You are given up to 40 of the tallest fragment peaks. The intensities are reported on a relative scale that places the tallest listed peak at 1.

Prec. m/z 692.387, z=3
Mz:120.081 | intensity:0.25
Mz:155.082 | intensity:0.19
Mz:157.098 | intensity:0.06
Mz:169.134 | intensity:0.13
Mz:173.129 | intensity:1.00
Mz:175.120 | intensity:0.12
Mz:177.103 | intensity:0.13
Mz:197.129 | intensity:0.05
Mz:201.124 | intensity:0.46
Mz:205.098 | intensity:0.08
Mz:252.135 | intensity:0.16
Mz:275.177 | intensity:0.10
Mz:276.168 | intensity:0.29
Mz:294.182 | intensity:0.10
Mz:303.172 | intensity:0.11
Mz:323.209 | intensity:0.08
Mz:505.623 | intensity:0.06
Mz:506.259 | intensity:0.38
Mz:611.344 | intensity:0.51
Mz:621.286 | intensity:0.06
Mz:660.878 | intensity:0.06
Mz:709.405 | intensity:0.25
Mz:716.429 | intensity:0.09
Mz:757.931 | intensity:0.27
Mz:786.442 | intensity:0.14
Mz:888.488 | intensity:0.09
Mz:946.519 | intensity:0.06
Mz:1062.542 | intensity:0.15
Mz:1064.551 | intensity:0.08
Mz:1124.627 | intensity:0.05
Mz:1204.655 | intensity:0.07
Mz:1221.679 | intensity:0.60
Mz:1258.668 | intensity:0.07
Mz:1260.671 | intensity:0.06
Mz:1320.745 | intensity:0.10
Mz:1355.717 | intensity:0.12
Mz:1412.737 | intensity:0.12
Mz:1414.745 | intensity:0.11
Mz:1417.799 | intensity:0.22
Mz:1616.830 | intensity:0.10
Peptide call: SLVGFGPPVPAK[+304.2071]DTETR
Reliability: secure
Modified residues: a TMTpro tag on K12
Chemical formula: C87[13C]7H152N22[15N]2O28
Calculated mass: 2074.1383 Da
Share of listed intensity explained: 84%
Cleavages seen: 12 of 16
From protein: SRC kinase signaling inhibitor 1 (Srcin1, Q9QWI6)
Position in protein: 617-633
Protein's organism: Mus musculus
Order not fixed by the main ion series: S1-L2, G4-F5, A11-K12, T14-E15
Identified fragments:
Mz:120.081 | intensity:0.25 | label:imm(F)
Mz:155.082 | intensity:0.19 | label:int(GP)
Mz:157.098 | intensity:0.06 | label:int(VG)
Mz:169.134 | intensity:0.13 | label:int(PV-CO)
Mz:173.129 | intensity:1.00 | label:a2+
Mz:175.120 | intensity:0.12 | label:y1+
Mz:177.103 | intensity:0.13 | label:int(GF-CO)
Mz:197.129 | intensity:0.05 | label:int(PV)
Mz:201.124 | intensity:0.46 | label:b2+
Mz:205.098 | intensity:0.08 | label:int(GF)
Mz:252.135 | intensity:0.16 | label:int(GPP)
Mz:275.177 | intensity:0.10 | label:unknown
Mz:276.168 | intensity:0.29 | label:y2+
Mz:294.182 | intensity:0.10 | label:int(PPV)
Mz:303.172 | intensity:0.11 | label:unknown
Mz:323.209 | intensity:0.08 | label:unknown
Mz:505.623 | intensity:0.06 | label:unknown
Mz:506.259 | intensity:0.38 | label:y4+
Mz:611.344 | intensity:0.51 | label:y8++
Mz:621.286 | intensity:0.06 | label:y5+
Mz:660.878 | intensity:0.06 | label:y9++
Mz:709.405 | intensity:0.25 | label:y10++
Mz:716.429 | intensity:0.09 | label:int(PAK[+304.2071]D)
Mz:757.931 | intensity:0.27 | label:y11++
Mz:786.442 | intensity:0.14 | label:y12++
Mz:888.488 | intensity:0.09 | label:y14++
Mz:946.519 | intensity:0.06 | label:int(PAK[+304.2071]DTE)
Mz:1062.542 | intensity:0.15 | label:unknown
Mz:1064.551 | intensity:0.08 | label:unknown
Mz:1124.627 | intensity:0.05 | label:y7+
Mz:1204.655 | intensity:0.07 | label:y8-NH3+
Mz:1221.679 | intensity:0.60 | label:y8+
Mz:1258.668 | intensity:0.07 | label:unknown
Mz:1260.671 | intensity:0.06 | label:unknown
Mz:1320.745 | intensity:0.10 | label:y9+
Mz:1355.717 | intensity:0.12 | label:unknown
Mz:1412.737 | intensity:0.12 | label:unknown
Mz:1414.745 | intensity:0.11 | label:unknown
Mz:1417.799 | intensity:0.22 | label:y10+
Mz:1616.830 | intensity:0.10 | label:unknown

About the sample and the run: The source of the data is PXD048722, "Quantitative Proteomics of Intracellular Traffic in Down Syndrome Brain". The specimen is from Mus musculus. Recorded for this sample: strain: Ts65Dn x B6C3F1 offspring; material: cerebral cortex synaptic fraction; extract: Triton-insoluble synaptic fraction. The digestion used trypsin. Spectra from Orbitrap Fusion.